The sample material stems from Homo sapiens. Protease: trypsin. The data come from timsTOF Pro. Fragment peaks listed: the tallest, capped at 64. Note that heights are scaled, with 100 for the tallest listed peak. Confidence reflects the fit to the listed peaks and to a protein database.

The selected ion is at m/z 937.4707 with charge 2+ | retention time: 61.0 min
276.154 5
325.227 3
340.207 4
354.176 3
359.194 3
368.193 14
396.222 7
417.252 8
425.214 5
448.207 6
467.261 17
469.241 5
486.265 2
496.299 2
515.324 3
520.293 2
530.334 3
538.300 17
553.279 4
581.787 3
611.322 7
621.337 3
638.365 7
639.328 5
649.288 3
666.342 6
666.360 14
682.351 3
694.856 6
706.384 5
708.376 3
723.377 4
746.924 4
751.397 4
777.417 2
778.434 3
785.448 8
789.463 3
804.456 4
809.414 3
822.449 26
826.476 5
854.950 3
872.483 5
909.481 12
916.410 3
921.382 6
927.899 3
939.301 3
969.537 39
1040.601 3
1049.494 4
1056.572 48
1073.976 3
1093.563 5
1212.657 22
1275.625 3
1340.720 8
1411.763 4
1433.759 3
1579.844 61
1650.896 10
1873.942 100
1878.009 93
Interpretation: GSLEVLNLKDVEEGDEK
Assignment confidence: fairly confident
Alternatives: -
Modifications: none; Calculated monoisotopic mass: 1872.9317 Da; Precursor mass error: -2.6 ppm; Cleavages seen: 5 of 16; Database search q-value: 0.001; Taxon: Homo sapiens; Stretches of unproven order: G1-V5, N7-L8, K9-E13, G14-D15, E16-K17
Fragment ions:
276.154 5 y2+
325.227 3 ?
340.207 4 ?
354.176 3 ?
359.194 3 ?
368.193 14 ?
396.222 7 ?
417.252 8 ?
425.214 5 ?
448.207 6 y4+
467.261 17 ?
469.241 5 ?
486.265 2 b5+
496.299 2 ?
515.324 3 ?
520.293 2 ?
530.334 3 ?
538.300 17 ?
553.279 4 ?
581.787 3 ?
611.322 7 ?
621.337 3 ?
638.365 7 ?
639.328 5 ?
649.288 3 ?
666.342 6 ?
666.360 14 ?
682.351 3 ?
694.856 6 y12++
706.384 5 ?
708.376 3 ?
723.377 4 ?
746.924 4 ?
751.397 4 ?
777.417 2 ?
778.434 3 ?
785.448 8 ?
789.463 3 ?
804.456 4 ?
809.414 3 ?
822.449 26 ?
826.476 5 b8+
854.950 3 ?
872.483 5 ?
909.481 12 ?
916.410 3 ?
921.382 6 ?
927.899 3 ?
939.301 3 ?
969.537 39 ?
1040.601 3 ?
1049.494 4 ?
1056.572 48 ?
1073.976 3 ?
1093.563 5 ?
1212.657 22 ?
1275.625 3 y11+
1340.720 8 ?
1411.763 4 ?
1433.759 3 ?
1579.844 61 ?
1650.896 10 ?
1873.942 100 ?
1878.009 93 ?